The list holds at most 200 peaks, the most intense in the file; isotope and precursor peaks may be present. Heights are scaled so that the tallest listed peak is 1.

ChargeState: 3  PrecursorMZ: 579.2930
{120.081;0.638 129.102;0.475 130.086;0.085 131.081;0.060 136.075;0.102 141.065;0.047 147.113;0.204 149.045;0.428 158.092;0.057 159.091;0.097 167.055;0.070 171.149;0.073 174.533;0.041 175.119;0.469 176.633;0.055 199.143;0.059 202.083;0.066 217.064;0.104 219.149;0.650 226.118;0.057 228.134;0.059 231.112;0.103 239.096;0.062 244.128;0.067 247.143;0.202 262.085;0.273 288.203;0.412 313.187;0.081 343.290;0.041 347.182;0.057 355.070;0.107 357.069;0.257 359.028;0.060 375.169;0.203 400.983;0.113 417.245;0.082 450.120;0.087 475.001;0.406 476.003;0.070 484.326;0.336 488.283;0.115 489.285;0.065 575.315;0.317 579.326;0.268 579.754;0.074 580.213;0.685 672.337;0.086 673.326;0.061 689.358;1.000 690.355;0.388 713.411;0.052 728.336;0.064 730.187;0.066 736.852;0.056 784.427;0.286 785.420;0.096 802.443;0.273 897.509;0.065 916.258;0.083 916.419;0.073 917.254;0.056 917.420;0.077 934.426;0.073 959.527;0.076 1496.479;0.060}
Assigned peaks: 120.08 = imm. F, 158.09 = y1-NH3+, 175.12 = y1+, 202.08 = internal NS, 219.15 = a2+, 228.13 = internal IN, 244.13 = internal DK, 247.14 = b2+, 288.20 = y2+, 417.25 = y3+, 488.28 = y4+, 489.29 = y4+ 13C, 575.32 = y5+, 672.34 = y6-NH3+, 689.36 = y6+, 690.36 = y6+ 13C, 736.85 = y14-NH3++, 784.43 = y7-H2O+, 785.42 = y7-NH3+, 802.44 = y7+, 916.42 = b9-H2O+, 917.42 = b9-H2O+ 13C, 934.43 = b9+
Candidate sequences:
1) VFDKDGNGTINSAELR (near certain, 99%)
PTMs: none; Monoisotopic mass: 1734.8537 Da; Precursor mass error: +2.0 ppm; Share of listed intensity explained: 49%; Cleavages seen: 8 of 15; Protein: EF-hand domain-containing protein (TRIADDRAFT_60842, B3S9B3); Location: 93-108; Neutral mass: 1734.857 Da; Residues whose order the peaks leave open: V1-F2, D3-T9

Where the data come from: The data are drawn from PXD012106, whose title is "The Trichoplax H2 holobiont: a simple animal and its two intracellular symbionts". Source organism: Trichoplax sp. H2. Experimental condition: material: whole animals. enzyme=trypsin. Tandem mass spectra were obtained on Q Exactive by means of HCD fragmentation.